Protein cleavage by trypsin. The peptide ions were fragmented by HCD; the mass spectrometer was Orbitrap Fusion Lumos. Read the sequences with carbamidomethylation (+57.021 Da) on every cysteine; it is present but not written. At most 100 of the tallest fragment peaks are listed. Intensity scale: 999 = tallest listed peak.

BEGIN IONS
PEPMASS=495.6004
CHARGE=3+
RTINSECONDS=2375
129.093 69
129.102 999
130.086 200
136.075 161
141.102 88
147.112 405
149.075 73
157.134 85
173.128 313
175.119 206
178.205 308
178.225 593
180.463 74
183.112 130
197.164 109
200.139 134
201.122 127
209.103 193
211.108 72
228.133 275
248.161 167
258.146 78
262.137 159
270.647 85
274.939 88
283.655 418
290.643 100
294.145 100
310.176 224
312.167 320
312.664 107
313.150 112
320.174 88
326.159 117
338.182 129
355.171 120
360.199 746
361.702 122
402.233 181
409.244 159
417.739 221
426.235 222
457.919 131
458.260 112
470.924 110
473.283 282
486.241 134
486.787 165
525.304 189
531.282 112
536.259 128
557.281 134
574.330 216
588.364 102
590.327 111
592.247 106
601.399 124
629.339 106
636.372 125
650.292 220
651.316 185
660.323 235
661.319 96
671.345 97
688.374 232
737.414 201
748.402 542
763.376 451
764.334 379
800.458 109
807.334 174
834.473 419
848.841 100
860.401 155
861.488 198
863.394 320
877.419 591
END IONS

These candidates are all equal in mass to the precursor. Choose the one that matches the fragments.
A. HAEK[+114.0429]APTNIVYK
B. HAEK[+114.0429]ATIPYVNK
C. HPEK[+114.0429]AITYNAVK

Candidate A. Matched b and y ions by option: 12 for A, 8 for B and 1 for C.

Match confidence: near certain, 99%
What each peak is:
- y1-H2O, 129.102
- y7, 834.473
- y1, 147.112
- y2, 310.176
- y10+++, 426.235
- y7++, 417.739
- y9++, 574.330
- y6, 737.414
- y1-NH3, 130.086
- b2, 209.103
- b5, 651.316
- Imm-Y, 136.075
- y3, 409.244
- y5, 636.372
- b5++, 326.159
- b4++, 290.643
- b11-NH3++, 661.319